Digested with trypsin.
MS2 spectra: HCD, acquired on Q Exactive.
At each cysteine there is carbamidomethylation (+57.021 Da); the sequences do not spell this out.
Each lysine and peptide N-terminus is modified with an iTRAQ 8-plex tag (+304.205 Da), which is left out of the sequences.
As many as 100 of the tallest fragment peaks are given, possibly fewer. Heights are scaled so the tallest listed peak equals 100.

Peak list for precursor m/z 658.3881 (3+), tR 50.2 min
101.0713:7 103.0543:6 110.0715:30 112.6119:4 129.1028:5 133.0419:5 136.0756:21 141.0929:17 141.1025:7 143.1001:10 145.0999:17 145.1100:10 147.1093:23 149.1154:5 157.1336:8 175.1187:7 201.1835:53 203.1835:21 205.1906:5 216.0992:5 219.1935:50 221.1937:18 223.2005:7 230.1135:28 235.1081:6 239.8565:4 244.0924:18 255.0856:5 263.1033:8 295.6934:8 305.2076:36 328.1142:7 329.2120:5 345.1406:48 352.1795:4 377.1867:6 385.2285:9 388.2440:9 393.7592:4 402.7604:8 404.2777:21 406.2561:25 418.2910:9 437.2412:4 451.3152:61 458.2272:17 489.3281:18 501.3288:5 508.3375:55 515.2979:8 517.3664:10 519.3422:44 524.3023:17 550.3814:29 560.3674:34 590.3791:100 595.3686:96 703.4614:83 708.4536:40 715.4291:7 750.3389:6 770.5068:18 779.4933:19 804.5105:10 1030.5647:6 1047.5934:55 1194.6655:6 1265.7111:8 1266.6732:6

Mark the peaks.
451.32 y1 +K, 508.34 y2 +G, 595.37 y3 +S, 708.45 y4 +I, 779.49 y5 +A, 406.26 b1 +T, 519.34 b2 +I, 590.38 b3 +A, 703.46 b4 +I, 804.51 b5 +T, 1047.59 b7 +QD, 1194.67 b8 +F, 501.33 b2-18, 1030.56 b7-17, 216.10 int(QD-28), 230.11 int(TQ), 235.11 int(DF-28), 244.09 int(QD), 263.10 int(DF), 345.14 int(TQD), 101.07 immonium Q

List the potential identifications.
TIAITQDFAISGK
Reliability: 0.99

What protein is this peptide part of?
Uncharacterized protein (PCOR1329_LOCUS72656, A0ABN9X593, Prorocentrum cordatum), residues 1890 to 1902.

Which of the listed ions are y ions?
y1, y2, y3, y4 and y5.

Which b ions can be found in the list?
b1, b2, b3, b4, b5, b7 and b8.

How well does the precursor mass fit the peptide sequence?
Against the calculated m/z of 658.3891, the error is -1.5 ppm.